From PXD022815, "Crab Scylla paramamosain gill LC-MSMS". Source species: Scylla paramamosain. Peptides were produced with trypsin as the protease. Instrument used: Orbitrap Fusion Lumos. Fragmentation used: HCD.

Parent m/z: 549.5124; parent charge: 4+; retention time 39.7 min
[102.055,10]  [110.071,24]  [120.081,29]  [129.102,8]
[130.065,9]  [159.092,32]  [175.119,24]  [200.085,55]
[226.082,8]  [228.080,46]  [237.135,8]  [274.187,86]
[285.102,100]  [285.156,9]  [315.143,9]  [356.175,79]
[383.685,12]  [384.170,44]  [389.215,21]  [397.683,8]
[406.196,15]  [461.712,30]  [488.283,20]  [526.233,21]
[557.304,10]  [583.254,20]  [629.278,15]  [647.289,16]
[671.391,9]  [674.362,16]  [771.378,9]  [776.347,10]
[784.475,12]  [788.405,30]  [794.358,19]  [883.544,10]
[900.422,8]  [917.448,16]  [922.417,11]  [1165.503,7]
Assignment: HVHDGTFQENIENWVDVR
Confidence: confident, 99%
Modified residues: none
Formula: C96H139N29O31
Calculated monoisotopic mass: 2194.0192 Da
Precursor mass error: +0.6 ppm
Share of listed intensity explained: 54%
Bonds covered: 13 of 17
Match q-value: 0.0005
Protein: Basement membrane-specific heparan sulfate proteoglycan core protein-like (O3P69_003489, A0AAW0UHW4)
Peak identities: 175.119 [y1], 274.187 [y2], 389.215 [y3], 488.283 [y4], 674.362 [y5], 788.405 [y6], 917.448 [y7], 237.135 [b2], 647.289 [b6], 794.358 [b7], 397.683 [b7^2], 922.417 [b8], 461.712 [b8^2], 526.233 [b9^2], 1165.503 [b10], 583.254 [b10^2], 771.378 [y6-NH3], 900.422 [y7-NH3], 629.278 [b6-H2O], 315.143 [b6-H2O^2], 776.347 [b7-H2O], 102.055 [imm(E)], 110.071 [imm(H)], 120.081 [imm(F)], 159.092 [imm(W)]